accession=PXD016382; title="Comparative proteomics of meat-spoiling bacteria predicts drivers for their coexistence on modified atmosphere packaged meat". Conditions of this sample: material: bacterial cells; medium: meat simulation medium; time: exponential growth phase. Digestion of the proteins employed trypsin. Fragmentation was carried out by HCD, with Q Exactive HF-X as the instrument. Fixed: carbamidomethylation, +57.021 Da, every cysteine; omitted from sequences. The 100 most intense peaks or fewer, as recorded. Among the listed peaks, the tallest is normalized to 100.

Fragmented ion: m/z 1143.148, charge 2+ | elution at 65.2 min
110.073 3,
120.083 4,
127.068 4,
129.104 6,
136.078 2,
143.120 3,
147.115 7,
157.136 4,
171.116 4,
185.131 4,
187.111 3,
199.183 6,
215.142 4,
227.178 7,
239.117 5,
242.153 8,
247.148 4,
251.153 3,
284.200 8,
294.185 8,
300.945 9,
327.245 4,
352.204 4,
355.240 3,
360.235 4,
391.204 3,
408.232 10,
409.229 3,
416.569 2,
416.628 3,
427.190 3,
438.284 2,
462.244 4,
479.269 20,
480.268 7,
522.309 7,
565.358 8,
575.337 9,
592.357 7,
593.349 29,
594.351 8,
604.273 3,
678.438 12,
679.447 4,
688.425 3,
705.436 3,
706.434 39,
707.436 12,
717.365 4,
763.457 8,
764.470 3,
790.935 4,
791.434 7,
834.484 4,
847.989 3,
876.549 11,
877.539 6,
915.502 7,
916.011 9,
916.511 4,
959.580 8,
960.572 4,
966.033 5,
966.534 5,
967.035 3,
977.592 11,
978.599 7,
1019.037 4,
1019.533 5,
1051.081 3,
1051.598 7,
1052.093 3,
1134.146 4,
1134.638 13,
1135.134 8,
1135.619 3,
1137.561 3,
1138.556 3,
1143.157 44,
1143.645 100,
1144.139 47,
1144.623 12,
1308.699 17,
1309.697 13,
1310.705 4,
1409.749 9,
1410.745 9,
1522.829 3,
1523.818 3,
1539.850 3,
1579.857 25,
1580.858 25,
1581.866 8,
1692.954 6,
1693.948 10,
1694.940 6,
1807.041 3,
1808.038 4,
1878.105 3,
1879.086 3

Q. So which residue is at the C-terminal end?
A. Lysine, K.

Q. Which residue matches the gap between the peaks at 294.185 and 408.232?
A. Here the gap is 114.047, a match for asparagine (N) with its residue mass of 114.043.

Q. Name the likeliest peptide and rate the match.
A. AIGITHIGLTPFTEELIANFK 0.99

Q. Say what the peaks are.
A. 147.115: y1+; 294.185: y2+; 408.232: y3+; 479.269: y4+; 592.357: y5+; 705.436: y6+; 834.484: y7+; 1308.699: y11+; 1409.749: y12+; 1522.829: y13+; 1579.857: y14+; 1692.954: y15+; 915.502: y16++; 966.033: y17++; 1051.081: y19++; 185.131: b2+; 242.153: b3+; 355.240: b4+; 593.349: b6+; 706.434: b7+; 763.457: b8+; 876.549: b9+; 977.592: b10+; 790.935: b15++; 1693.948: b16+; 1807.041: b17+; 129.104: y1-H2O+; 391.204: y3-NH3+; 462.244: y4-NH3+; 438.284: b5-H2O+; 575.337: b6-H2O+; 688.425: b7-H2O+; 959.580: b10-H2O+; 157.136: a2+; 327.245: a4+; 565.358: a6+; 678.438: a7+; 1134.146: precursor-H2O++; 1134.638: precursor-NH3++; 143.120: internal IG-CO; 171.116: internal IG; 199.183: internal LI-CO; 215.142: internal IT; 227.178: internal LI; 239.117: internal TH; 251.153: internal HI; 284.200: internal IGI; 352.204: internal ITH; 604.273: internal PFTEE; 110.073: immonium H; 120.083: immonium F; 480.268: y4+ 13C; 594.351: b6+ 13C; 679.447: a7+ 13C; 707.436: b7+ 13C; 791.434: b15++ 13C; 916.011: y16++ 13C; 916.511: y16++ 13C2; 966.534: y17++ 13C; 967.035: y17++ 13C2; 978.599: b10+ 13C; 1135.134: precursor-NH3++ 13C; 1309.697: y11+ 13C; 1310.705: y11+ 13C2; 1410.745: y12+ 13C; 1580.858: y14+ 13C; 1581.866: y14+ 13C2; 1694.940: b16+ 13C; 1808.038: b17+ 13C

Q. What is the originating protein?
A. DegV family protein (RAK27_05585, A0AAW9JX98, Carnobacterium maltaromaticum), residues 227 to 247.

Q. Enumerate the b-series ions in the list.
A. b2, b3, b4, b6, b7, b8, b9, b10, b15, b16 and b17.